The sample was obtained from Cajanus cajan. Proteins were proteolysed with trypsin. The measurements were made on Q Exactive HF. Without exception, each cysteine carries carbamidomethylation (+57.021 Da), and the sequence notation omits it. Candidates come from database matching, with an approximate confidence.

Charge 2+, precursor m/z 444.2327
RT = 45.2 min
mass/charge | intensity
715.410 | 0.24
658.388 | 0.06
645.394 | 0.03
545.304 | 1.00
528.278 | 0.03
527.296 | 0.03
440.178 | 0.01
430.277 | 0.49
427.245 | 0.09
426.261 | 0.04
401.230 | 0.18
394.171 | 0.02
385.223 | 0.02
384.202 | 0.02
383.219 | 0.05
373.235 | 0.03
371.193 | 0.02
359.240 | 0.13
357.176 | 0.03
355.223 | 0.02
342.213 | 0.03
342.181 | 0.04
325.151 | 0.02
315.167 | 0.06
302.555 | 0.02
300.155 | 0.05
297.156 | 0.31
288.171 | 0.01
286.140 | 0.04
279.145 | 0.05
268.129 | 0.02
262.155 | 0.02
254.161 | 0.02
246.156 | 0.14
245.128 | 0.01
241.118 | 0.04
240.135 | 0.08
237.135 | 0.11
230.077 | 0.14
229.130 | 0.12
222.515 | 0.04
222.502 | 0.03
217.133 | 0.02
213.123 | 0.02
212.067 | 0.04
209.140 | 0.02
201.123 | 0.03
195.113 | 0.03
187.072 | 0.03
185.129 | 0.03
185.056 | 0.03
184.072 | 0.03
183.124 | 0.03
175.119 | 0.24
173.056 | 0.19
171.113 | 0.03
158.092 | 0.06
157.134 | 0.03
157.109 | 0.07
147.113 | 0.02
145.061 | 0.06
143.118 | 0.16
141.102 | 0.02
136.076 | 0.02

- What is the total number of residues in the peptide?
  9 residues.

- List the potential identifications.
  * GDGLDAIAR	almost certain, 99%

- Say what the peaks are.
  143.12,internal GL-CO
145.06,a2
157.11,y1-H2O
157.13,internal AI-CO
158.09,y1-NH3
171.11,internal GL
173.06,b2
175.12,y1
185.13,internal AI
187.07,internal DA
212.07,b3-H2O
229.13,y2-NH3
230.08,b3
246.16,y2
286.14,internal DGL
300.16,internal LDA
325.15,b4-H2O
342.21,y3-NH3
357.18,internal GLDA
359.24,y3
371.19,internal DAIA
430.28,y4
440.18,b5-H2O
527.30,y5-H2O
528.28,y5-NH3
545.30,y5
658.39,y6
715.41,y7

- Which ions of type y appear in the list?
  y1, y2, y3, y4, y5, y6 and y7.